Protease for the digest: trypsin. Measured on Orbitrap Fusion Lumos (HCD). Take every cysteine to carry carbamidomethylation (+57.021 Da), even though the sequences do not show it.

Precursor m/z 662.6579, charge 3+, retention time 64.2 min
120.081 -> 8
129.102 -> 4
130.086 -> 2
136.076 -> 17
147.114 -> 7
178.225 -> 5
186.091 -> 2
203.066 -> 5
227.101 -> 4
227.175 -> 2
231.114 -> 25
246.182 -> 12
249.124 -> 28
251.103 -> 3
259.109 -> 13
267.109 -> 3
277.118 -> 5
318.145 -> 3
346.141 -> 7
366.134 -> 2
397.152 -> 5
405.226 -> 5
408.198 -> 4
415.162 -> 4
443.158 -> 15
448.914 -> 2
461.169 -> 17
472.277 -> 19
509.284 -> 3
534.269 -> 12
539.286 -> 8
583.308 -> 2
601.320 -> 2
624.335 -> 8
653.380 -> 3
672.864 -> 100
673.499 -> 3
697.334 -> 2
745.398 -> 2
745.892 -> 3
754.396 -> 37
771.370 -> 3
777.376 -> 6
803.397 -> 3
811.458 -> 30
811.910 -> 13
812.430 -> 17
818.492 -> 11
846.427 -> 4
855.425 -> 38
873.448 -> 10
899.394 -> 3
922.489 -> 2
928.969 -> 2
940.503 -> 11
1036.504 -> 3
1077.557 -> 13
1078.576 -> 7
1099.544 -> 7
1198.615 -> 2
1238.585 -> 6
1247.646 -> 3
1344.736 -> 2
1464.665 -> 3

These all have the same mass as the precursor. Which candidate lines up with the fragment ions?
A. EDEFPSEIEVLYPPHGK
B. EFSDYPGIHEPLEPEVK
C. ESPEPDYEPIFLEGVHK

The answer is B.

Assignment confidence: near certain, 99%
Peak labels: 120.081: imm(F); 129.102: y1-H2O; 130.086: y1-NH3; 136.076: imm(Y); 147.114: y1; 203.066: SD internal; 227.101: EP internal; 246.182: y2; 249.124: a2; 259.109: b2-H2O; 267.109: HE internal; 277.118: b2; 318.145: YPG internal; 346.141: b3-H2O; 366.134: SDY internal; 405.226: PGIH internal; 461.169: b4-H2O; 472.277: y4; 534.269: PGIHE internal; 539.286: y9^2; 583.308: y5-H2O; 601.320: y5; 624.335: y11^2; 672.864: y12^2; 745.398: y13-H2O^2; 745.892: y13-NH3^2; 754.396: y13^2; 803.397: y14-NH3^2; 811.458: y7; 811.910: y14^2; 846.427: y15-H2O^2; 855.425: y15^2; 922.489: y8-H2O; 928.969: y16^2; 940.503: y8; 1077.557: y9; 1344.736: y12